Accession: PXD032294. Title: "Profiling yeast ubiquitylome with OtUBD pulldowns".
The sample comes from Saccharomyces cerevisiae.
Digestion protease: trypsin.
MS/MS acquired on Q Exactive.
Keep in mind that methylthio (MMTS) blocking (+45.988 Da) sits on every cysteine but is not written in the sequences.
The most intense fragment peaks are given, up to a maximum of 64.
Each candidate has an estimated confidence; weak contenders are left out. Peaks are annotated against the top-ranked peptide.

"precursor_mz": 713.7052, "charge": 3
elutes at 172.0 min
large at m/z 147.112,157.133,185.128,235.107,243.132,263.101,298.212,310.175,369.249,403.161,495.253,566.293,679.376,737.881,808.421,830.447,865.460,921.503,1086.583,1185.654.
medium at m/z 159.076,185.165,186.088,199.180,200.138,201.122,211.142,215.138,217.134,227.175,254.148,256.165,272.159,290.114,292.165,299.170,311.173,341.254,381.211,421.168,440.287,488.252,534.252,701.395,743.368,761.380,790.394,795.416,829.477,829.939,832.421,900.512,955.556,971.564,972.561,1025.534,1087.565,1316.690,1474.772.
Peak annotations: 147.112 y1 +K, 310.175 y2 +Y, 381.211 y3 +A, 495.253 y4 +N, 566.293 y5 +A, 679.376 y6 +L, 808.421 y7 +E, 921.503 y8 +I, 263.101 b2 +DF, 421.168 b4 +TG, 534.252 b5 +I, 761.380 b7 +QV, 832.421 b8 +A, 292.165 y2-H2O, 790.394 y7-H2O, 403.161 b4-H2O, 743.368 b7-H2O, 235.107 a2, 157.133 int LA-CO, 159.076 int TG, 185.128 int LA, 186.088 int AN, 199.180 int LI-CO, 201.122 int SL, 215.138 int IE-CO, 227.175 int LI, 243.132 int IE, 254.148 int TGI-H2O, 272.159 int TGI, 299.170 int GIQ
Best match: DFTGIQVAADSLIELANAYK [0.99]
PTMs: none
Intensity explained: 62%
Bond coverage: 13 of 19
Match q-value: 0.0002
From protein: Cell morphogenesis protein PAG1 (TAO3, P40468)
Position in protein: 2020-2039
Taxon: Saccharomyces cerevisiae
Neutral mass: 2138.094 Da